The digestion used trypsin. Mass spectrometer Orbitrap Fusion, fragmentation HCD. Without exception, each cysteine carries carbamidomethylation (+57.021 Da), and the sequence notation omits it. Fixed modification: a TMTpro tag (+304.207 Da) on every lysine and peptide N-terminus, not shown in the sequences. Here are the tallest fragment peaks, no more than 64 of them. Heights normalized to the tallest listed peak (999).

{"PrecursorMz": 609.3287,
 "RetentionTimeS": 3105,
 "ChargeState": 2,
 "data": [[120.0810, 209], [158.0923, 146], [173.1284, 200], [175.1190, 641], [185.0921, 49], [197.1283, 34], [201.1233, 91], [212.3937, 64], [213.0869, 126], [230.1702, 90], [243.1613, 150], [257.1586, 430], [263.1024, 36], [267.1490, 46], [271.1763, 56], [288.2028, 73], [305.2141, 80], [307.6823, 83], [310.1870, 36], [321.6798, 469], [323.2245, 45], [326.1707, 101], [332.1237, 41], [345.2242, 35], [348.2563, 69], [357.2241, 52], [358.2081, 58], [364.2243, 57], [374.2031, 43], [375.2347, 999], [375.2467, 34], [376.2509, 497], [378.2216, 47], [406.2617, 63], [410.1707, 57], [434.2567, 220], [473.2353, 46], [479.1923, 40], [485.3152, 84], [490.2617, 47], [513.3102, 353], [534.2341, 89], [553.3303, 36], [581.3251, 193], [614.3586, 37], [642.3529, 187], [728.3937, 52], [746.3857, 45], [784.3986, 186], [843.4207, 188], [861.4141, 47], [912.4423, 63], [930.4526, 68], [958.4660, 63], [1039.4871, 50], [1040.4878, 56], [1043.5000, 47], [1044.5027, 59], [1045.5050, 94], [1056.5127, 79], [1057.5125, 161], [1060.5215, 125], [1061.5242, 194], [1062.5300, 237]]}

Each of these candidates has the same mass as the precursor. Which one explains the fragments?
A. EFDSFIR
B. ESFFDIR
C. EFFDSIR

C; EFFDSIR. Count of matched b and y ions: 6 for A, 5 for B and 10 for C.

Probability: 99%
What each peak is:
immonium F: 120.0810
y1-17: 158.0923
int(SI-28): 173.1284
y1: 175.1190
int(SI): 201.1233
int(FD): 263.1024
y2-17: 271.1763
y2: 288.2028
intact tag: 305.2141
y3-18: 357.2241
y3-17: 358.2081
y3: 375.2347
a1: 406.2617
int(FFD): 410.1707
b1: 434.2567
y4-17: 473.2353
y4: 490.2617
a2: 553.3303
b2: 581.3251
b3: 728.3937
y6: 784.3986
b4: 843.4207
b5-18: 912.4423
b5: 930.4526